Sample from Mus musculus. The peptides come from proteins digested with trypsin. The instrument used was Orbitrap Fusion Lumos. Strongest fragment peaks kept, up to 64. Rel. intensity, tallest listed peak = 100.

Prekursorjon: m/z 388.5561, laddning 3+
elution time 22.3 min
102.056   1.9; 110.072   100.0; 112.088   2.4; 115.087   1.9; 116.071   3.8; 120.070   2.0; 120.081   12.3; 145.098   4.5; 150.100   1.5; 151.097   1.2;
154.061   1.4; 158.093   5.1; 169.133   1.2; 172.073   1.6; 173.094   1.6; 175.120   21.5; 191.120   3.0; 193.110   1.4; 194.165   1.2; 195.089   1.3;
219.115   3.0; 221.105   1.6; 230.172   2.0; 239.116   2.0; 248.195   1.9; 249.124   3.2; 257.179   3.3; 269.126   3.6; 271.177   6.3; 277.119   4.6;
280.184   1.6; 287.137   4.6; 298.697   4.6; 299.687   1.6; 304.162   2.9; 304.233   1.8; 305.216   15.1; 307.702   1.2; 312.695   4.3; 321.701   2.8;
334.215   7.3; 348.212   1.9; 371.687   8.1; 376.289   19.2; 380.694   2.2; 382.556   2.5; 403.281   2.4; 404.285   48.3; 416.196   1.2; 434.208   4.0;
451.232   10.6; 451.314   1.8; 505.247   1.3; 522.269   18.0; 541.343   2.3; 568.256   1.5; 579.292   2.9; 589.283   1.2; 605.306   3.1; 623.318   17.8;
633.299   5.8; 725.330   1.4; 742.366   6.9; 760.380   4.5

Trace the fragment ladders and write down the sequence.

The precursor m/z of 388.5561 at charge 3+ translates to a neutral mass of 1162.646 Da.

We read the y series from the C-terminus, starting from water plus a proton (19.018):
y1 175.120: +156.102 = R
y2 304.162: +129.042 = E
y3 451.232: +147.070 = F
y4 522.269: +71.037 = A
y5 623.318: +101.049 = T
y6 760.380: +137.062 = H
Whole peptide (MH+) minus the last y ion: 403.27 = V with the terminal +304.21

In the b series, reading runs from the N-terminus and begins at a proton (1.007):
b1 404.285: +403.278 = V with the terminal +304.21
b2 541.343: +137.058 = H

Spectrum assigned to (+304.21)-VHTAFER (calc. 1162.642 Da).

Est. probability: 0.99
Annotation:
- Imm-E, 102.056
- Imm-H, 110.072
- Imm-R-NH3, 112.088
- Imm-F, 120.081
- internal TA-CO, 145.098
- y1-NH3, 158.093
- internal TA, 173.094
- y1, 175.120
- internal AF-CO, 191.120
- internal AF, 219.115
- internal HT-H2O, 221.105
- internal HT, 239.116
- internal FE-CO, 249.124
- b2 2+, 271.177
- internal FE, 277.119
- y2-NH3, 287.137
- y2, 304.162
- tag ion, 305.216
- b3-H2O 2+, 312.695
- b3 2+, 321.701
- b4-H2O 2+, 348.212
- y6-H2O 2+, 371.687
- a1, 376.289
- y6 2+, 380.694
- p-H2O 3+, 382.556
- b1, 404.285
- y3-NH3, 434.208
- y3, 451.232
- y4-NH3, 505.247
- y4, 522.269
- b2, 541.343
- y5-H2O, 605.306
- y5, 623.318
- y6-H2O, 742.366
- y6, 760.380